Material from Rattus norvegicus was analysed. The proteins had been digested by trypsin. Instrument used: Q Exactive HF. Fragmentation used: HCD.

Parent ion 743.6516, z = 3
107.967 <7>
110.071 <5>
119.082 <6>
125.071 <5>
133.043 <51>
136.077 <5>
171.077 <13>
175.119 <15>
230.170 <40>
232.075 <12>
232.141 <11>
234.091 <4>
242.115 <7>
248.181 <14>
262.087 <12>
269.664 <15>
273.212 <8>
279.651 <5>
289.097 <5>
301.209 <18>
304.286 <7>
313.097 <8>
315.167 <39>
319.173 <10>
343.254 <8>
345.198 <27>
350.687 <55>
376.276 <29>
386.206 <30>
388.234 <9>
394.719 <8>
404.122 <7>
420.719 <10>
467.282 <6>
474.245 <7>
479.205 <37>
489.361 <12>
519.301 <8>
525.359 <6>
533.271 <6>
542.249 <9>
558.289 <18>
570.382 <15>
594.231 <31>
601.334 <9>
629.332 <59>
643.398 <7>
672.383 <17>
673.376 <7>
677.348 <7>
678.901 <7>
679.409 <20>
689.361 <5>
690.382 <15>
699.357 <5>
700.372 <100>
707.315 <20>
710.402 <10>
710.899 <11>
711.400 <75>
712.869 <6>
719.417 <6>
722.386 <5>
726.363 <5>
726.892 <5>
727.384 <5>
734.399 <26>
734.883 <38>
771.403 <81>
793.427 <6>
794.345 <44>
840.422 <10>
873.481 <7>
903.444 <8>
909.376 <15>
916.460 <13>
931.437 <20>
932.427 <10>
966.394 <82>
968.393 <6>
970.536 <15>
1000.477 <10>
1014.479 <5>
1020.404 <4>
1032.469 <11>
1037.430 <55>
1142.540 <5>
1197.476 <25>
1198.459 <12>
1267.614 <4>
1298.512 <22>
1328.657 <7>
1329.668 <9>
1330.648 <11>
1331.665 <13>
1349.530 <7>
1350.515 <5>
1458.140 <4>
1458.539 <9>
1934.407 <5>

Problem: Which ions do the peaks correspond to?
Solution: 700.372 -> b5 | 966.394 -> y9 | 771.403 -> b6 | 629.332 -> b4 | 1037.430 -> y10 | 133.043 -> Imm-C(cam) | 794.345 -> y7 | 230.170 -> intact tag | 479.205 -> y4 | 594.231 -> y5 | 1197.476 -> y11 | 1298.512 -> y12 | 931.437 -> b7 | 707.315 -> y6 | 301.209 -> b1 | 558.289 -> b3 | 909.376 -> y8 | 175.119 -> y1 | 262.087 -> int C(+57.02)T | 232.075 -> int C(+57.02)A | 232.141 -> y2 | 1032.469 -> b8 | 319.173 -> y3 | 601.334 -> a4 | 1458.539 -> y13 | 273.212 -> a1 | 903.444 -> a7 | 404.122 -> int C(+57.02)AGD | 289.097 -> int C(+57.02)AG | 1014.479 -> b8-H2O | 1020.404 -> y10-NH3 | 234.091 -> int C(+57.02)T-CO

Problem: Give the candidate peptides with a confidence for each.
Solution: (+229.16)-APC(+57.02)AAAC(+57.02)TC(+57.02)AGDSLDC(+57.02)SGR (confidence 0.99)

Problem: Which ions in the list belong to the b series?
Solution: b1, b3, b4, b5, b6, b7 and b8.

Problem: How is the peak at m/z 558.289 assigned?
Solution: Peak at m/z 558.289, assigned b3: the first 3 residues (APC), charge 1+.

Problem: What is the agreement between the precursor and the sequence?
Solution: The computed m/z is 743.6500; the error is therefore +2.2 ppm.